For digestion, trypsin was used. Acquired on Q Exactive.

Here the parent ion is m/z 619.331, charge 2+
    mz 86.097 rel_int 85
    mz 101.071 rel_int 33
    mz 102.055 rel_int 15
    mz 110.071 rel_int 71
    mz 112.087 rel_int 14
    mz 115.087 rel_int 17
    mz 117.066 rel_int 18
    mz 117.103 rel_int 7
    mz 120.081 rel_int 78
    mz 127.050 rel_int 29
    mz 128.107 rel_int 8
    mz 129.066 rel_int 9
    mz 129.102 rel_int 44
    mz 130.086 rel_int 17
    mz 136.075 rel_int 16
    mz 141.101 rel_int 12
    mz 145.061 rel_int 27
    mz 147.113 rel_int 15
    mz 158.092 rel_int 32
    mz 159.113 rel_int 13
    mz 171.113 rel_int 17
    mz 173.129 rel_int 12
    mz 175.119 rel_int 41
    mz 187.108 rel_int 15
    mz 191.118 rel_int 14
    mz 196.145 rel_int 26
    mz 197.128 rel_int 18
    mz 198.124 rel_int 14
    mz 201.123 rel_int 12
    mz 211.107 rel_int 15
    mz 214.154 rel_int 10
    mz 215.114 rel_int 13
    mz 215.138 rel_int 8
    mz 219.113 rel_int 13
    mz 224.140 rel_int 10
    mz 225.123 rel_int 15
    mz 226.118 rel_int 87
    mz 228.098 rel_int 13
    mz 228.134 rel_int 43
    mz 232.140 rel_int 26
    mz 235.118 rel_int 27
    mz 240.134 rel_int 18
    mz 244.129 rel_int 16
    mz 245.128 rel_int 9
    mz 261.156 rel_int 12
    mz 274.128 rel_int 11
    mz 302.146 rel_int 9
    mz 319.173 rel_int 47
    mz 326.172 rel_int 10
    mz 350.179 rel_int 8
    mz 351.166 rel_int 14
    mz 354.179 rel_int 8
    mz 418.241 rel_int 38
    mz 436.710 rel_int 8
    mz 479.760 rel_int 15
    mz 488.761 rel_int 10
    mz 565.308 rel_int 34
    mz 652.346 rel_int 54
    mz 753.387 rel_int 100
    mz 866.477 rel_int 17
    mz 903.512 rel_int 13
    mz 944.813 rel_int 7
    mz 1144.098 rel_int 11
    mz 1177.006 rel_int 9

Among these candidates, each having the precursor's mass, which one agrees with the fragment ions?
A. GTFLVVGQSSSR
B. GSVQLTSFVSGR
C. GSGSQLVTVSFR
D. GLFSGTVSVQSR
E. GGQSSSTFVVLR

B
Matches (b and y ions) = 1 for A, 10 for B, 2 for C, 2 for D and 1 for E.

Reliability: 0.99
Ions assigned: 86.10 [imm L/I]; 101.07 [imm Q]; 112.09 [imm R-NH3]; 117.07 [a(2)]; 120.08 [imm F]; 127.05 [b(2)-H2O]; 145.06 [b(2)]; 158.09 [y(1)-NH3]; 159.11 [internal-SV-CO]; 175.12 [y(1)]; 187.11 [internal-SV]; 197.13 [internal-LT-H2O]; 215.11 [y(2)-NH3]; 215.14 [internal-LT]; 226.12 [b(3)-H2O]; 228.13 [internal-VQ]; 232.14 [y(2)]; 244.13 [b(3)]; 302.15 [y(3)-NH3]; 319.17 [y(3)]; 354.18 [b(4)-H2O]; 418.24 [y(4)]; 488.76 [y(9)-H2O++]; 565.31 [y(5)]; 652.35 [y(6)]; 753.39 [y(7)]; 866.48 [y(8)]